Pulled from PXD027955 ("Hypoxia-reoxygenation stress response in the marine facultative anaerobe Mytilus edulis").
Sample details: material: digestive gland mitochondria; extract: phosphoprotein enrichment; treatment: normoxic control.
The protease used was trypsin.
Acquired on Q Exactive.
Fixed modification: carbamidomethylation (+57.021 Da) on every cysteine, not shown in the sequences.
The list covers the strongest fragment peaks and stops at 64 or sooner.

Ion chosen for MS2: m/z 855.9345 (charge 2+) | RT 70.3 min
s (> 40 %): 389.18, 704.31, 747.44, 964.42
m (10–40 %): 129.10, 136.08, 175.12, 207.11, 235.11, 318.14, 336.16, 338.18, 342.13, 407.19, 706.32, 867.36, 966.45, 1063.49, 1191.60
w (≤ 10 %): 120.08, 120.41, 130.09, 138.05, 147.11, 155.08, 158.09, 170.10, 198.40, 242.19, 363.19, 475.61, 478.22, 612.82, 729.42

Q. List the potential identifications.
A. AYTALKVPYPEDSEK - very strong, 99%

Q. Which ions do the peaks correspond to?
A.
- 964.42: y8
- 704.31: y6
- 389.18: b4-H2O
- 747.44: b7
- 129.10: y1-H2O
- 318.14: b3-H2O
- 1063.49: y9
- 207.11: a2
- 867.36: y7
- 342.13: int(PED)
- 407.19: b4
- 235.11: b2
- 336.16: b3
- 1191.60: y10
- 136.08: imm(Y)
- 729.42: b7-H2O
- 130.09: y1-NH3
- 478.22: y4
- 363.19: y3
- 242.19: int(LK)
- 147.11: y1

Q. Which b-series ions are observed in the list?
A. b2, b3, b4 and b7.

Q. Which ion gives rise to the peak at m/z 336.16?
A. The ion b3 gives the peak at m/z 336.16; it corresponds to the first 3 residues (AYT), charge 1+.